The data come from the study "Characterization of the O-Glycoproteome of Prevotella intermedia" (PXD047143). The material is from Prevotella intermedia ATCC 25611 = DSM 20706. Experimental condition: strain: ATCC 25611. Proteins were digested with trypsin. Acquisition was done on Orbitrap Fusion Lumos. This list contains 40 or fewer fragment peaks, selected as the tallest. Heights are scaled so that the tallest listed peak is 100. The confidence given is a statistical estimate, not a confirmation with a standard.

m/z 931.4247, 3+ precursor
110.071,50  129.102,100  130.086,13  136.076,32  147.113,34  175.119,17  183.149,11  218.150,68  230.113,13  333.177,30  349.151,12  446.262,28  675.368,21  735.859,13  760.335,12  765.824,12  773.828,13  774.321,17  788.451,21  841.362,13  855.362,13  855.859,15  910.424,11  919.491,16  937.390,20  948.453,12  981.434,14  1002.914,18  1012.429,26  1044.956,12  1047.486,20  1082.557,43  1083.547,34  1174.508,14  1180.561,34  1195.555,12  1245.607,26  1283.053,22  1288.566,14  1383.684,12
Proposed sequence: KVM(ox)SELQ(deam)DMDESHYYMITQLDAK
Conf.: about even
Close rivals: KVMSELQ(deam)DM(ox)DESHYYMITQLDAK (less likely); KVM(ox)SELQDMDESHYYMITQLDAK isolated at M+1 (less likely)
Observed mass: 2791.252 Da
Peak identities (best match):
110.071,50 [imm(H)]  129.102,100 [y(1)-H2O+]  130.086,13 [y(1)-NH3+]  136.076,32 [imm(Y)]  147.113,34 [y(1)+]  175.119,17 [n/a]  183.149,11 [n/a]  218.150,68 [y(2)+]  230.113,13 [TQ internal]  333.177,30 [y(3)+]  349.151,12 [n/a]  446.262,28 [y(4)+]  675.368,21 [y(6)+]  735.859,13 [n/a]  760.335,12 [n/a]  765.824,12 [n/a]  773.828,13 [n/a]  774.321,17 [b(13)++]  788.451,21 [y(7)+]  841.362,13 [n/a]  855.362,13 [n/a]  855.859,15 [b(14)++]  910.424,11 [n/a]  919.491,16 [y(8)+]  937.390,20 [b(15)++]  948.453,12 [n/a]  981.434,14 [n/a]  1002.914,18 [b(16)++]  1012.429,26 [n/a]  1044.956,12 [y(17)++]  1047.486,20 [n/a]  1082.557,43 [y(9)+]  1083.547,34 [n/a]  1174.508,14 [n/a]  1180.561,34 [n/a]  1195.555,12 [n/a]  1245.607,26 [y(10)+]  1283.053,22 [y(21)++]  1288.566,14 [n/a]  1383.684,12 [n/a]